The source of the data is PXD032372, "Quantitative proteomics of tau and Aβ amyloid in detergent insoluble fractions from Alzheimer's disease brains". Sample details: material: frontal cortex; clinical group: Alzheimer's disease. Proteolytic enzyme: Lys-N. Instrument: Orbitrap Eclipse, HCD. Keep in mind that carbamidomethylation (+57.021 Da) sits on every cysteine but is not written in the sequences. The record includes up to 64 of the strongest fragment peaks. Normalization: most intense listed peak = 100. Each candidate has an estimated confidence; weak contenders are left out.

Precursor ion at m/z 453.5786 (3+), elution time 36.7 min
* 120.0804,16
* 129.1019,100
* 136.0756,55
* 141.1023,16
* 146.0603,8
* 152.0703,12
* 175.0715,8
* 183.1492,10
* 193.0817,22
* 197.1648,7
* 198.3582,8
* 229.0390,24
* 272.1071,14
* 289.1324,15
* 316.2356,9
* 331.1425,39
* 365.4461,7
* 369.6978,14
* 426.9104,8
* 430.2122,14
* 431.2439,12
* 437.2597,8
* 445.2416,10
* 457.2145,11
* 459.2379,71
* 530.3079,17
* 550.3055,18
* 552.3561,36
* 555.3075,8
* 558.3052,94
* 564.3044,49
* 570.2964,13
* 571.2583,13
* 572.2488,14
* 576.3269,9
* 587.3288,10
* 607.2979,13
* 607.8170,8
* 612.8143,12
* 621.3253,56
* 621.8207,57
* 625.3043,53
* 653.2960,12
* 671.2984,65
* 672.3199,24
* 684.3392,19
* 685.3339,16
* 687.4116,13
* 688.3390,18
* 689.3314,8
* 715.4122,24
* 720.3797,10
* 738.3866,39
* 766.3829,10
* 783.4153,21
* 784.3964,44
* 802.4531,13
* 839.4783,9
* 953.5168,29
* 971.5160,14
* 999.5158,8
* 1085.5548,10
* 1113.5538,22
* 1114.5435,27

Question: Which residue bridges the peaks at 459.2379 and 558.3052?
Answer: The residue mass of valine (V) is 99.0684, which matches the gap of 99.0673.

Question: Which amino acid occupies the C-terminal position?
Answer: Valine [V].

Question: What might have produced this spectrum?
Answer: KCGLVIGRGGENV (99%)

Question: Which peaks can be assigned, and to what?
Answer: 688.3390 y7, 289.1324 b2, 459.2379 b4, 558.3052 b5, 564.3044 b11^2, 621.3253 b12^2, 783.4153 y8-H2O, 784.3964 y8-NH3, 607.2979 y12-NH3^2, 272.1071 b2-NH3, 612.8143 b12-NH3^2, 431.2439 a4, 530.3079 a5, 331.1425 internal CGL, 430.2122 internal CGLV

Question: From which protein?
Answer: Far upstream element-binding protein 2 (KHSRP, Q92945), residues 435 to 447.

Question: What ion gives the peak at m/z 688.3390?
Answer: The ion at m/z 688.3390 is y7, corresponding to the last 7 residues (GRGGENV), charge 1+.